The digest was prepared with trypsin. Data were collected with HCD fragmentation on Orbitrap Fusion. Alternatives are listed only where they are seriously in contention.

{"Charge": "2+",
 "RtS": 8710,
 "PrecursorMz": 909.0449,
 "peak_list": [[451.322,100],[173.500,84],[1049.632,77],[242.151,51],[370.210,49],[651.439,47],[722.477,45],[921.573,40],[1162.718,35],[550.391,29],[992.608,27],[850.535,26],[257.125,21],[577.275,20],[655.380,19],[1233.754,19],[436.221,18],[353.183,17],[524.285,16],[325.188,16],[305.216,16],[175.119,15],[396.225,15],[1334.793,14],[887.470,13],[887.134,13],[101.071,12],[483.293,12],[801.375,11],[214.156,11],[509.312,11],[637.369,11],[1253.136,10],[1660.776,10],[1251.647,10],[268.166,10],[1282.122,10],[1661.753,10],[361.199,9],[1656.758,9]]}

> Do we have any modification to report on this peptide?
Yes. Mods: a TMTpro tag on K15.

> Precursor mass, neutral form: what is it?
First m/z − 1.00728, then × 2: 1816.075 Da.

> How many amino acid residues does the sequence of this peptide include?
15 amino acid residues.

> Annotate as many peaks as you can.
101.071 Q immonium, 214.156 a2, 242.151 b2, 257.125 int QQ, 305.216 intact tag, 353.183 b3-17, 370.210 b3, 451.322 y1, 483.293 b4, 550.391 y2, 637.369 b6-18, 651.439 y3, 655.380 b6, 722.477 y4, 850.535 y5, 921.573 y6, 992.608 y7, 1049.632 y8, 1162.718 y9, 1233.754 y10, 1334.793 y11

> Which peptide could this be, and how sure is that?
1. IQQLTALGAAQATVK[TMTpro]	99%

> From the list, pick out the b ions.
b2, b3, b4 and b6.

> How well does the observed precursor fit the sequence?
The expected m/z is 909.0444, making the error +0.5 ppm.